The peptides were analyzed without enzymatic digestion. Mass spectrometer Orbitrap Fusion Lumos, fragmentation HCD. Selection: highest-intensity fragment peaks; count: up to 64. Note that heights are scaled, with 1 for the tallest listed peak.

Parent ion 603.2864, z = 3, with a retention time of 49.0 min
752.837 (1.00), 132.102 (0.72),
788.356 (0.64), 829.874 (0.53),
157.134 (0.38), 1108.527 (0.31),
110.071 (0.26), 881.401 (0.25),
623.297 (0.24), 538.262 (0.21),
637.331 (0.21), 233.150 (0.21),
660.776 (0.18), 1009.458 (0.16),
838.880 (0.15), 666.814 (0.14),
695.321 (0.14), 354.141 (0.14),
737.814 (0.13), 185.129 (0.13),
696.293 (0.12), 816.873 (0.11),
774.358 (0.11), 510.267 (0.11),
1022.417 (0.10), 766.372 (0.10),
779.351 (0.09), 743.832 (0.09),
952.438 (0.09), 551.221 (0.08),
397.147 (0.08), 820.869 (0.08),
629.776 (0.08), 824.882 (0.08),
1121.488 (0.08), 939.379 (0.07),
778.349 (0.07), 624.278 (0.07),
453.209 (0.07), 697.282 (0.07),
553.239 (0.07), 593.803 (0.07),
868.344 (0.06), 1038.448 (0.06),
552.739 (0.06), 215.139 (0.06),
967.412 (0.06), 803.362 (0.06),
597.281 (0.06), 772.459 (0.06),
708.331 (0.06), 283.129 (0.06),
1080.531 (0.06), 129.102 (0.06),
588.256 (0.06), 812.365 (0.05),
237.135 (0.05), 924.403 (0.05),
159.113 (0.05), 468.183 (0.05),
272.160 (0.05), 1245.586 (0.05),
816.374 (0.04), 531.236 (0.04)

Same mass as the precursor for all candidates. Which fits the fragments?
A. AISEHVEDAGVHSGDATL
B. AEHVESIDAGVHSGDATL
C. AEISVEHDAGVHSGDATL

Candidate A. Matching the b and y ions to the spectrum gives 19 for A, 14 for B and 14 for C.

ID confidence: 99%
What each peak is:
mz,ion
752.837,b15(2+)
132.102,y1
788.356,b16(2+)
829.874,b17-18(2+)
157.134,a2
1108.527,b11
110.071,imm(H)
881.401,b8
623.297,b12(2+)
538.262,b5
637.331,b6
233.150,y2
1009.458,b10
838.880,b17(2+)
666.814,b13(2+)
695.321,b14(2+)
354.141,int(SEH)
185.129,b2
510.267,a5
766.372,b7
779.351,b16-18(2+)
743.832,b15-18(2+)
952.438,b9
397.147,int(HSGD)
453.209,int(SEHV)
215.139,y2-18
803.362,y16-18(2+)
597.281,prec-18(3+)
1080.531,a11
812.365,y16(2+)
237.135,int(HV)
272.160,b3
1245.586,b12